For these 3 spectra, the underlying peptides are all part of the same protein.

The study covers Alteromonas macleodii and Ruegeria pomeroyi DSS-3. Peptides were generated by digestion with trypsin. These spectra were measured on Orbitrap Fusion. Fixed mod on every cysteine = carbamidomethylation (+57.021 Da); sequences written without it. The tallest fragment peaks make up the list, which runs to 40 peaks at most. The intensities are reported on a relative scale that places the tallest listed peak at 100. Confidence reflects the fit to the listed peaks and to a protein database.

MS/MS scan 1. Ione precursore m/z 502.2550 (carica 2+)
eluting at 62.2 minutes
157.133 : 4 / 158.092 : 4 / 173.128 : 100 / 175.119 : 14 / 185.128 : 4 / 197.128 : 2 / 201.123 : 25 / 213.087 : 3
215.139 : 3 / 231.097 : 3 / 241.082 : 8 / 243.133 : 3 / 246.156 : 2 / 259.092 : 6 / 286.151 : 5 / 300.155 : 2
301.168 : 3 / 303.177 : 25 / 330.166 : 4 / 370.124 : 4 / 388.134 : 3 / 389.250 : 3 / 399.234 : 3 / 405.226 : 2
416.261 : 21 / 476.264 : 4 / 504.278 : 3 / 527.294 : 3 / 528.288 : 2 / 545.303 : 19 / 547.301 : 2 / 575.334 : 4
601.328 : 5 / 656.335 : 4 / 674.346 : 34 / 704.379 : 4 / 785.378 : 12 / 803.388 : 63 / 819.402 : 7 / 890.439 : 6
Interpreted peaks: y(1) +R (175.119); y(2) +A (246.156); y(3) +G (303.177); y(4) +I (416.261); y(5) +E (545.303); y(6) +E (674.346); y(7) +E (803.388); b(2) +SL (201.123); b(3) +E (330.166); y(1)-NH3 (158.092); y(3)-NH3 (286.151); y(4)-NH3 (399.234); y(5)-H2O (527.294); y(6)-H2O (656.335); y(7)-H2O (785.378); a(2) (173.128); internal LE-CO (215.139); internal EE-CO (231.097); internal EE-H2O (241.082); internal LE (243.133); internal EE (259.092); internal EIG (300.155); internal EEE-H2O (370.124); internal EEE (388.134)
Matches:
1) SLEEEIGAR - 0.99
Apparently also in the isolation window: AAPHGIVADAPDTIR (3+, m/z 501.94): y(3) (389.250); y(4) (504.278); b(6) (547.301); y(5) (601.328)

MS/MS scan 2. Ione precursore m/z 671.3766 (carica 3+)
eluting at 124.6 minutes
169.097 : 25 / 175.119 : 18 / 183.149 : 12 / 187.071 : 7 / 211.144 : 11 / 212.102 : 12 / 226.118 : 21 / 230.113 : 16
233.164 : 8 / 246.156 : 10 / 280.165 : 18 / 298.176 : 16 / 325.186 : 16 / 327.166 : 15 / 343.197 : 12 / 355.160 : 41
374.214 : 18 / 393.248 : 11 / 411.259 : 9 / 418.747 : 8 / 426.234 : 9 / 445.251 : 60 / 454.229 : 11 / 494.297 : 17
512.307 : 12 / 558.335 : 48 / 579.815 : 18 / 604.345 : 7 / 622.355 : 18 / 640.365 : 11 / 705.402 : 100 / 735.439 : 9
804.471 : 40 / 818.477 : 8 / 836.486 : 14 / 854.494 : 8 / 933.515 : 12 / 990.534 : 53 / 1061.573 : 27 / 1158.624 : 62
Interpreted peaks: y(1) +R (175.119); y(2) +A (246.156); y(3) +Q (374.214); y(4) +A (445.251); y(5) +L (558.335); y(6) +F (705.402); y(7) +V (804.471); y(8) +E (933.515); y(9) +G (990.534); y(10) +A (1061.573); y(11) +P (1158.624); y(11)++ (579.815); b(2) +QT (230.113); b(3) +L (343.197); b(6) +PLS (640.365); b(8) +LT (854.494); b(2)-H2O (212.102); b(3)-H2O (325.186); b(6)-H2O (622.355); b(7)-H2O (735.439); b(8)-H2O (836.486); internal PA (169.097); internal LP-CO (183.149); internal GE (187.071); internal LP (211.144); internal PAG (226.118); internal PLS-H2O (280.165); internal PLS (298.176); internal TPAG (327.166); internal PAGE (355.160); internal LPLS (411.259); internal PAGEV (454.229); internal PLSLT (512.307)
Matches:
1) QTLPLSLTPAGEVFLAQAR - 0.99

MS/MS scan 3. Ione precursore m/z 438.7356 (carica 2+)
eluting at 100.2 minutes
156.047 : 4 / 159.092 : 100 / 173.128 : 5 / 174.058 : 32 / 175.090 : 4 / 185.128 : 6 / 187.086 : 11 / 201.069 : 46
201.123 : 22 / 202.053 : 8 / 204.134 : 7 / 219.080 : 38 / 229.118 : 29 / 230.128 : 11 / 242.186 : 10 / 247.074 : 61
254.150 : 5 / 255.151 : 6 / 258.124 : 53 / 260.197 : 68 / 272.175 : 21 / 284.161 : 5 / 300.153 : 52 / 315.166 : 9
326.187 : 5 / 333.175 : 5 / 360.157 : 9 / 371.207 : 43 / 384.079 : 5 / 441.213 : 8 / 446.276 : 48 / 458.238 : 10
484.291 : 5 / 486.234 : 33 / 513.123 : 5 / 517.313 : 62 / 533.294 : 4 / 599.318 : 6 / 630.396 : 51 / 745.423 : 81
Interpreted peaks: y(2) +LK (260.197); y(3) +W (446.276); y(4) +A (517.313); y(5) +I (630.396); y(6) +D (745.423); b(2) +MD (247.074); b(3) +I (360.157); y(2)-H2O (242.186); a(2) (219.080); internal IA (185.128); internal DI-CO (201.123); internal DI (229.118); internal AW-CO (230.128); internal AW (258.124); internal DIA (300.153); internal IAW (371.207); internal IAWL (484.291); internal DIAW (486.234); imm. W (159.092)
Matches:
1) MDIAWLK - 0.99

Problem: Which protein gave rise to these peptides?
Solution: Transcriptional regulator, LysR family (SPO3779, Q5LLY6, Ruegeria pomeroyi).

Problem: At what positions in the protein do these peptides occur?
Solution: MDIAWLK (1-7), SLEEEIGAR (38-46), QTLPLSLTPAGEVFLAQAR (51-69).

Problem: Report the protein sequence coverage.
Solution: 35 of 302 amino acid residues (12%).